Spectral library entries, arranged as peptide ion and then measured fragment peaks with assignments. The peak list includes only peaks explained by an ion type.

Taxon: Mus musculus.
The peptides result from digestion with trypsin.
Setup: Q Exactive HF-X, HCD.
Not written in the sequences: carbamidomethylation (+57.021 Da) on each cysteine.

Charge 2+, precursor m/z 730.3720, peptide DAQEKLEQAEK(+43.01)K
101.071, 241 (imm Q)
129.102, 460 (y1-H2O)
130.087, 107 (y1-NH3)
147.113, 359 (y1)
159.077, 111 (a2)
187.073, 149 (b2)
315.131, 187 (b3)
318.216, 221 (y2)
444.178, 186 (b4)
629.330, 109 (y5-NH3)
668.331, 159 (b6-NH3)
685.356, 137 (b6)
721.370, 120 (prec-H2O²⁺)
721.857, 999 (prec-NH3²⁺)
814.410, 106 (b7)
871.461, 91 (y7-NH3)
888.483, 136 (y7)
1142.547, 135 (b10)
1145.622, 102 (y9)
Confidence: strong